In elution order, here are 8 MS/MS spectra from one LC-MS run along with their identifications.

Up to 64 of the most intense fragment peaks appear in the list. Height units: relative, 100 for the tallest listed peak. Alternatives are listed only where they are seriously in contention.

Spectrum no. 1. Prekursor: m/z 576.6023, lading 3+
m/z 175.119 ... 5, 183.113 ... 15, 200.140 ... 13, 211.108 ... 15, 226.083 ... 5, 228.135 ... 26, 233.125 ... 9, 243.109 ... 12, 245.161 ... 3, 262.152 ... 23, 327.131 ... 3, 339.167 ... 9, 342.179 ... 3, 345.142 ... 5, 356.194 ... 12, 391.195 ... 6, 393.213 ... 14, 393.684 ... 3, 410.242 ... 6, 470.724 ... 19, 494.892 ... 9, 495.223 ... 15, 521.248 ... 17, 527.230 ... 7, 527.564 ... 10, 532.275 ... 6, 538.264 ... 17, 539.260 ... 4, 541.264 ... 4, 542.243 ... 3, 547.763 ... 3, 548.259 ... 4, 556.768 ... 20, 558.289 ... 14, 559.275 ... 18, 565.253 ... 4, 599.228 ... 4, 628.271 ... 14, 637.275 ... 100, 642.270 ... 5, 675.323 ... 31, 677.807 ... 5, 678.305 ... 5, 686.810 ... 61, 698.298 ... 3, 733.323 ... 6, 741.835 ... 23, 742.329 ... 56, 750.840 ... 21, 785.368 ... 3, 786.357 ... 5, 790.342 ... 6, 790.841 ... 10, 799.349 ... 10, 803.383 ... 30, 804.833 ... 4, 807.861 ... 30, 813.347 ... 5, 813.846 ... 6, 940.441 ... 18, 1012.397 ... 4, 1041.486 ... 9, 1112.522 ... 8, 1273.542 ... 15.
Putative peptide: LNQVC[+58.0055]ATHQHFESR [0.90]
Marked peaks:
  175.119 y_1
  200.140 a_2
  211.108 b_2-17
  228.135 b_2
  243.109 NQ internal
  262.152 y_2
  339.167 b_3-17
  342.179 NQV internal
  356.194 b_3
  391.195 y_3
  393.684 y_6-17^2
  470.724 y_7^2
  521.248 y_8^2
  538.264 y_4
  539.260 y_4 isotope
  542.243 QHFE internal
  547.763 y_9-18^2
  548.259 y_9-17^2
  556.768 y_9^2
  628.271 y_10-18^2
  637.275 y_10^2
  675.323 y_5
  677.807 y_11-18^2
  678.305 y_11-18^2 isotope
  686.810 y_11^2
  741.835 y_12-18^2
  742.329 y_12-17^2
  750.840 y_12^2
  785.368 y_6-18
  786.357 y_6-17
  799.349 y_13-17^2
  803.383 y_6
  807.861 y_13^2
  940.441 y_7
  1041.486 y_8
  1112.522 y_9
  1273.542 y_10

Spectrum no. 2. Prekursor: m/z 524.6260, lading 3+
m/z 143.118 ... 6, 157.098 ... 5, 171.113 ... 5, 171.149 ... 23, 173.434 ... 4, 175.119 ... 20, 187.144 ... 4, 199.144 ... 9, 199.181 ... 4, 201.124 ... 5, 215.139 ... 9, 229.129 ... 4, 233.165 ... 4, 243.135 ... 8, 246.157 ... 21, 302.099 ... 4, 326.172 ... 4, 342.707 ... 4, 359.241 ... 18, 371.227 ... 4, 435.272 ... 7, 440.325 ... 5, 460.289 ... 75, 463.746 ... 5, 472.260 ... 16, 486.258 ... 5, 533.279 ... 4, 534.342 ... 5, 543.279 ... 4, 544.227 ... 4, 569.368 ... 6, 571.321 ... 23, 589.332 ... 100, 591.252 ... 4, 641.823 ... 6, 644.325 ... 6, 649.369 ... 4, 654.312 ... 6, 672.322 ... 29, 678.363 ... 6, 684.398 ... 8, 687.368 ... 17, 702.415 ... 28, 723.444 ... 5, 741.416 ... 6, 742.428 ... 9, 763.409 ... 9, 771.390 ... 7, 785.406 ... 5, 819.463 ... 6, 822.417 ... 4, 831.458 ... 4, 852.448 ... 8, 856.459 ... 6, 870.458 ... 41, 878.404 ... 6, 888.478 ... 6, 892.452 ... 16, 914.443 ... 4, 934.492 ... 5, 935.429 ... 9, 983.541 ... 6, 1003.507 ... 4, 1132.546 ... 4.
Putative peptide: SPRPFATLLEERR [0.90]
Marked peaks:
  157.098 a_2
  175.119 y_1
  684.398 y_5-18
  702.415 y_5
  852.448 b_8-18
  870.458 b_8
  983.541 b_9

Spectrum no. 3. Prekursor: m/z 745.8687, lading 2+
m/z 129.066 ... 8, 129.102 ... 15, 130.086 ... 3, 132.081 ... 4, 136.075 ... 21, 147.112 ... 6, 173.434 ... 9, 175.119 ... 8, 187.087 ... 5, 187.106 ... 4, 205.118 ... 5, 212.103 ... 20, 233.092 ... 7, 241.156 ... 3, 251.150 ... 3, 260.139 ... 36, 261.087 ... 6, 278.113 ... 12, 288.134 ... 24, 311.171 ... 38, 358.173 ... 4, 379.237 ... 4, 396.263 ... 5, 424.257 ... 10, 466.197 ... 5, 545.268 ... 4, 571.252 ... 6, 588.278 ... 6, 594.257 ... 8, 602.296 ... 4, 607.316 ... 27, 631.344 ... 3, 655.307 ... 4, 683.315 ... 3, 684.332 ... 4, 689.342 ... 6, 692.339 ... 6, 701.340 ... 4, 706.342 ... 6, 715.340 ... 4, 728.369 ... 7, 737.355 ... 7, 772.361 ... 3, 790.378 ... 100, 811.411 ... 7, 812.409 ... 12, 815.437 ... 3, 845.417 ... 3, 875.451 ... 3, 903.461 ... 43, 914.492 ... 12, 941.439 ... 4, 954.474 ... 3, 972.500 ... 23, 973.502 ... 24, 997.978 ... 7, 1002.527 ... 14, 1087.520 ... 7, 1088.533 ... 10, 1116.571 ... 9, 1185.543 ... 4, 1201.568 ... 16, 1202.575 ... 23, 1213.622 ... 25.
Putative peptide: YNPNVLPVQC[+58.0055]TGK [0.90]
Marked peaks:
  129.102 y_1-18
  130.086 y_1-17
  136.075 Imm-Y
  147.112 y_1
  187.106 y_2-17
  212.103 NP internal
  261.087 b_2-17
  278.113 b_2
  311.171 PNV internal
  424.257 PNVL internal
  466.197 y_4
  571.252 b_5-17
  588.278 b_5
  594.257 y_5
  607.316 y_11^2
  684.332 b_6-17
  737.355 precursor-17^2
  772.361 y_7-18
  790.378 y_7
  903.461 y_8
  1002.527 y_9
  1116.571 y_10
  1213.622 y_11

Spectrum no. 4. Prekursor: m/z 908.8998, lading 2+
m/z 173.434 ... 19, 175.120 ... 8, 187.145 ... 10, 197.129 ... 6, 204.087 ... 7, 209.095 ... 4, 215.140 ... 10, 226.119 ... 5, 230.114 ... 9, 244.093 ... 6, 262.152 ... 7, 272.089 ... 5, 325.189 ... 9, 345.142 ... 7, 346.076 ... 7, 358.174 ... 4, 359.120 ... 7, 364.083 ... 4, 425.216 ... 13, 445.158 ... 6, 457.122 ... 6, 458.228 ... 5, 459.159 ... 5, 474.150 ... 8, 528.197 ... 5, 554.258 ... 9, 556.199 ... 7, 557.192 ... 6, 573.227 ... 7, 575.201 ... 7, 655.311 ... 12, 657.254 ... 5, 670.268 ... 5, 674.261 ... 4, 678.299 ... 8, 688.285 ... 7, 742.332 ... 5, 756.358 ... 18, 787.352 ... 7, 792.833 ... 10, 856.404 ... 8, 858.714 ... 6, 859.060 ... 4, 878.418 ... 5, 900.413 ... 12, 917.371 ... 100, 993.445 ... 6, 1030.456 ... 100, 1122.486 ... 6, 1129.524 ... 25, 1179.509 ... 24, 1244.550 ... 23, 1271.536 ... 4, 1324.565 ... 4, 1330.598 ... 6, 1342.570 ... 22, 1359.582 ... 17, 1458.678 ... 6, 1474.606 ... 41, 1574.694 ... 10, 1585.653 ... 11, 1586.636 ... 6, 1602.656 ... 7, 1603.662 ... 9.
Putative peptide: ITQDDDVIC[+58.0055]TTEYSR [0.90]
Marked peaks:
  175.120 y_1
  187.145 a_2
  197.129 b_2-18
  215.140 b_2
  230.114 TQ internal
  244.093 QD internal
  262.152 y_2
  325.189 b_3-18
  345.142 TQD internal
  359.120 QDD internal
  425.216 y_3
  445.158 DDDV internal
  458.228 b_4
  474.150 QDDD internal
  554.258 y_4
  655.311 y_5
  670.268 b_6-18
  688.285 b_6
  756.358 y_6
  787.352 b_7
  792.833 y_13-18^2
  917.371 y_7
  1030.456 y_8
  1129.524 y_9
  1244.550 y_10
  1342.570 y_11-17
  1359.582 y_11
  1474.606 y_12
  1585.653 y_13-17
  1586.636 y_13-17 isotope
  1602.656 y_13
  1603.662 y_13 isotope

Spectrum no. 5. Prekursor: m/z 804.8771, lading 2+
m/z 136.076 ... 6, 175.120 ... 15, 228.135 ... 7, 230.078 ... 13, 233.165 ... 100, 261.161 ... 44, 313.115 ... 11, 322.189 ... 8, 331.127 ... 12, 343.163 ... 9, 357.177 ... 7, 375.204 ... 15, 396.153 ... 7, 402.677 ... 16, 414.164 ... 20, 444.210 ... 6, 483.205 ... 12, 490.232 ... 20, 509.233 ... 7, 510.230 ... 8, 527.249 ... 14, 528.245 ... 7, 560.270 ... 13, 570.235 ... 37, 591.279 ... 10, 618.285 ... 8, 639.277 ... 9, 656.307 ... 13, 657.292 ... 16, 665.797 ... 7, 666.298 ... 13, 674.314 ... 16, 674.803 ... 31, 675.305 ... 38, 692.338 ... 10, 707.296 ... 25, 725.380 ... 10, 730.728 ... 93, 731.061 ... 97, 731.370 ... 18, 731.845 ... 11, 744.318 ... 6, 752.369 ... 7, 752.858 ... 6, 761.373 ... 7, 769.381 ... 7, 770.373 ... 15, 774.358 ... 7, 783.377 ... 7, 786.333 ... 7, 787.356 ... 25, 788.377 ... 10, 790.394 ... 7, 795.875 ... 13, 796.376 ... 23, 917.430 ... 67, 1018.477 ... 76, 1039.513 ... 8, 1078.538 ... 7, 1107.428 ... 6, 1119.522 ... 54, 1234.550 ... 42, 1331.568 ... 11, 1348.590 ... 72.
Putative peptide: FLNDTTLPHSC[+58.0055]FR [0.90]
Marked peaks:
  175.120 y_1
  228.135 LN internal
  230.078 ND internal
  233.165 a_2
  261.161 b_2
  313.115 NDT-18 internal
  322.189 y_2
  331.127 NDT internal
  343.163 LND internal
  375.204 b_3
  402.677 y_6^2
  444.210 LNDT internal
  483.205 y_3
  490.232 b_4
  560.270 y_9^2
  570.235 y_4
  591.279 b_5
  665.797 y_11-18^2
  666.298 y_11-17^2
  674.314 b_6-18
  674.803 y_11^2
  675.305 b_6-17
  692.338 b_6
  707.296 y_5
  786.333 y_6-18
  788.377 b_7-17
  795.875 precursor-18^2
  796.376 precursor-17^2
  917.430 y_7
  1018.477 y_8
  1039.513 b_9
  1119.522 y_9
  1234.550 y_10
  1331.568 y_11-17
  1348.590 y_11

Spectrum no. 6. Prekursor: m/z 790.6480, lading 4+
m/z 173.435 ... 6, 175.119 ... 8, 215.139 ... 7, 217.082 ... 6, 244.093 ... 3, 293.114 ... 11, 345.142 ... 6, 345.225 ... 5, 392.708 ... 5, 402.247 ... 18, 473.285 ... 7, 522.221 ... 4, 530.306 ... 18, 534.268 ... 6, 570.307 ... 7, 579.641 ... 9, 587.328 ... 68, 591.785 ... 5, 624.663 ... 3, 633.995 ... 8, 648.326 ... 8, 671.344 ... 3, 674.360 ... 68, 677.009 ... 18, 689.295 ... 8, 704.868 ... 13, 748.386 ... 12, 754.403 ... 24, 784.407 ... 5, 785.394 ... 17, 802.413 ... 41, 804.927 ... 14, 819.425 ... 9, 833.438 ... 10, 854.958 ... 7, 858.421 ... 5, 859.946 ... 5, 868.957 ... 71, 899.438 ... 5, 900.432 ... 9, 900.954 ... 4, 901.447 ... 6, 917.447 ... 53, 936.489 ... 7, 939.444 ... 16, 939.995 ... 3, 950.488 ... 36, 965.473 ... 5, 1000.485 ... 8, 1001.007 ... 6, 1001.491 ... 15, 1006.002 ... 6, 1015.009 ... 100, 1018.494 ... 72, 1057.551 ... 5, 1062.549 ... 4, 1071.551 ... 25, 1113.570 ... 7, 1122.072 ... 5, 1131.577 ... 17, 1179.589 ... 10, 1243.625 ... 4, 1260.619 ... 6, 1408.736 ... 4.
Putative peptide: C[+58.0055]LREEIHKDLLVTGAYEITDQSGGAGGLR [0.90]
Marked peaks:
  175.119 y_1
  215.139 IT internal
  217.082 TD internal
  244.093 DQ internal
  293.114 YE internal
  345.142 TDQ internal
  345.225 y_3
  392.708 y_9-18^2
  402.247 y_4
  473.285 y_5
  530.306 y_6
  534.268 b_8^2
  570.307 y_7-17
  579.641 b_15^3
  587.328 y_7
  591.785 b_9^2
  633.995 b_16^3
  648.326 b_10^2
  674.360 y_8
  677.009 b_17^3
  689.295 b_5
  704.868 b_11^2
  748.386 b_19^3
  754.403 b_12^2
  784.407 y_9-18
  785.394 y_9-17
  802.413 y_9
  804.927 b_13^2
  833.438 b_14^2
  858.421 b_22^3
  859.946 b_15-18^2
  868.957 b_15^2
  899.438 y_10-18
  917.447 y_10
  939.444 b_7
  950.488 b_16^2
  1000.485 y_11-18
  1006.002 b_17-18^2
  1015.009 b_17^2
  1018.494 y_11
  1062.549 b_18-18^2
  1071.551 b_18^2
  1113.570 y_12-18
  1122.072 b_19^2
  1131.577 y_12
  1179.589 b_20^2
  1243.625 b_21^2
  1260.619 y_13
  1408.736 b_11

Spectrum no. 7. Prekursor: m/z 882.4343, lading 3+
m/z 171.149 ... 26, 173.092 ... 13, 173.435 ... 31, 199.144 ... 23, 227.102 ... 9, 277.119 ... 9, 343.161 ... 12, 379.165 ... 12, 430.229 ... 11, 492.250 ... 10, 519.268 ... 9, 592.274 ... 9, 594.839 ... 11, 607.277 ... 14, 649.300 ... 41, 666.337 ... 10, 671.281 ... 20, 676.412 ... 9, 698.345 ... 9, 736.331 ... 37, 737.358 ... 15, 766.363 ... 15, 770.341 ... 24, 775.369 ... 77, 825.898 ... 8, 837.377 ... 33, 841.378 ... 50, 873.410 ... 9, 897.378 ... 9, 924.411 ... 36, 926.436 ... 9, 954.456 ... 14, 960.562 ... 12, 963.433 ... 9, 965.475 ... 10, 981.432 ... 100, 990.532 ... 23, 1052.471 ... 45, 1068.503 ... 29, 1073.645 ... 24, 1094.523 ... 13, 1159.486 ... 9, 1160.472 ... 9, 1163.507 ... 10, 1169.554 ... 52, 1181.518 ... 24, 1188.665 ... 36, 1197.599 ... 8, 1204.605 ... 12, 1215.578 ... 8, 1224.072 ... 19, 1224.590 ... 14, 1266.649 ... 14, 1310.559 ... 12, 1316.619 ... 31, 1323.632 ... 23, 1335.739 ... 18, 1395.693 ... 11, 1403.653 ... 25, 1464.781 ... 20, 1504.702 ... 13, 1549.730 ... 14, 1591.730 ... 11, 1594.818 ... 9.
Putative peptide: VVAGVLHLGNIDFEEAGSTSGGC[+58.0055]NLK [0.90]
Marked peaks:
  171.149 a_2
  199.144 b_2
  277.119 FE internal
  343.161 NID internal
  592.274 y_5
  594.839 b_12^2
  649.300 y_6
  676.412 b_7
  736.331 y_7
  837.377 y_8
  924.411 y_9
  960.562 b_10
  963.433 y_10-18
  981.432 y_10
  1052.471 y_11
  1073.645 b_11
  1163.507 y_12-18
  1181.518 y_12
  1188.665 b_12
  1215.578 y_24-17^2
  1224.072 y_24^2
  1224.590 y_24^2 isotope
  1310.559 y_13
  1335.739 b_13
  1464.781 b_14

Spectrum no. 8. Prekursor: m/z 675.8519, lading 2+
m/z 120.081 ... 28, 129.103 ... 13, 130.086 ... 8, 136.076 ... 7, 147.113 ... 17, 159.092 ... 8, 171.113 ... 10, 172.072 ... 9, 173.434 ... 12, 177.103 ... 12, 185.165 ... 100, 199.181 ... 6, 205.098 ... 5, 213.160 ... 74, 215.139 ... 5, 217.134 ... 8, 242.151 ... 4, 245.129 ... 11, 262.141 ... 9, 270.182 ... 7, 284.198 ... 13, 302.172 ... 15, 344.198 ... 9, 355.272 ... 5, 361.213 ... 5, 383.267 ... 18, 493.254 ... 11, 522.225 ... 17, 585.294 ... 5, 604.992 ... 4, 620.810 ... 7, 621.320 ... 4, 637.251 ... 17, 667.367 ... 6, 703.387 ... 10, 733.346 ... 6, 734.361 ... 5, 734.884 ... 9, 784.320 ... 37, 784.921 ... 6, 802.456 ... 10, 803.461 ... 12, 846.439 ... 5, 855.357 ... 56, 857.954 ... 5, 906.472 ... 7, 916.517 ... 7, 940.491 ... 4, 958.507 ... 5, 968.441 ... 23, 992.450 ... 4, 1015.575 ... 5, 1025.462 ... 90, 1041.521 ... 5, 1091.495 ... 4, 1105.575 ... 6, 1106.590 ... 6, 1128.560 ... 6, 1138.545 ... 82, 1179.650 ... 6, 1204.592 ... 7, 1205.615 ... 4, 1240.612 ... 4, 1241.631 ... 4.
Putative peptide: VIIGLAFDC[+58.0055]VDK [0.90]
Marked peaks:
  120.081 Imm-F
  129.103 y_1-18
  130.086 y_1-17
  147.113 y_1
  171.113 IG internal
  185.165 a_2
  213.160 b_2
  242.151 GLA internal
  262.141 y_2
  284.198 IIG internal
  355.272 a_4
  361.213 y_3
  383.267 b_4
  522.225 y_4
  637.251 y_5
  784.320 y_6
  855.357 y_7
  968.441 y_8
  1025.462 y_9
  1138.545 y_10
  1204.592 b_11
  1205.615 b_11 isotope

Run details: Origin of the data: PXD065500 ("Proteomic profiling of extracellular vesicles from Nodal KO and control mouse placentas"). Material from Mus musculus was analysed. Extracellular vesicles were isolated from embryonic day 10.5 placentas of control mice and mice with a uterine-specific Nodal knockout. Proteomes of the vesicles were compared to see whether they reflect impaired placentation and midgestational pregnancy complications. Sample conditions: material: placental extracellular vesicles; time: embryonic day 10.5; extract: size exclusion chromatography EVs, gel band. The digestion used trypsin. These spectra were measured on Orbitrap Fusion.